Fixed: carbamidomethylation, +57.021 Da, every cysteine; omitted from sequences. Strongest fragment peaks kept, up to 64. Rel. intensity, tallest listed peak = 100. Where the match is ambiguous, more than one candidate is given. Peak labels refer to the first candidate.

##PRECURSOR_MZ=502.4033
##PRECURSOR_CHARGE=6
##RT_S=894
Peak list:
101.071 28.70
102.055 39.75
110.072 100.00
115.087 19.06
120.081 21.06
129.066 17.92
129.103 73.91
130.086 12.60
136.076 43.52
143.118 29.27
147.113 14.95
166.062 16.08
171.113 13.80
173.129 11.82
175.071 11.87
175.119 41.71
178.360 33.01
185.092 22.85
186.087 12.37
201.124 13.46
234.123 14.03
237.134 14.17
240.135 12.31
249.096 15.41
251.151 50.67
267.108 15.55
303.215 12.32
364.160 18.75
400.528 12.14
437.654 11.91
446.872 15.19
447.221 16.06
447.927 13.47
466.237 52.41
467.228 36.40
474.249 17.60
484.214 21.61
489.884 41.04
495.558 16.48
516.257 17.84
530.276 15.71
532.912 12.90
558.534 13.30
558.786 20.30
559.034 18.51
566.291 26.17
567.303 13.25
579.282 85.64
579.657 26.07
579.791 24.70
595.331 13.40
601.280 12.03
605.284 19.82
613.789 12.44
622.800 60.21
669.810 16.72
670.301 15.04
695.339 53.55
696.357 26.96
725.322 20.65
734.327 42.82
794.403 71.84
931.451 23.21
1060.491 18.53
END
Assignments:
- y1+, 175.119
- y3+, 467.228
- y4+, 566.291
- y5+, 695.339
- y6+, 794.403
- y7+, 931.451
- y7++, 466.237
- y8+, 1060.491
- y9++, 579.282
- y10++, 622.800
- b2+, 251.151
- b11++, 605.284
- b12++, 669.810
- b12+++, 446.872
- b13++, 734.327
- b13+++, 489.884
- y10-H2O++, 613.789
- b13-H2O++, 725.322
- GL-CO internal, 143.118
- GL internal, 171.113
- LS-CO internal, 173.129
- SP internal, 185.092
- GQ internal, 186.087
- LS internal, 201.124
- HV internal, 237.134
- EH-H2O internal, 249.096
- EH internal, 267.108
- PEH internal, 364.160
- imm(Q), 101.071
- imm(E), 102.055
- imm(H), 110.072
- imm(Y), 136.076
Possible sequences:
1. LHGQEQGHHGQEEQGLSPEHVEVYER [confident]
Chemical formula: C127H189N41O45
Calculated mass: 3008.3761 Da
Mass error: +0.0 ppm
Intensity explained: 64%
Bonds covered: 13 of 25
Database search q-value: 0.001
Protein: Protamine-2 (PRM2, P04554)
Position in protein: 21-46
Observed mass: 3008.376 Da
Peptide ends: one end was not made by the enzyme

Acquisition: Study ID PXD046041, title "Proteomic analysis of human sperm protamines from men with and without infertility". The sample comes from Homo sapiens. Recorded for this sample: material: sperm; extract: acid-extracted protamines, gel bands of protamine 1 and 2. Proteins were proteolysed with trypsin. Which instrument? Orbitrap Fusion Lumos.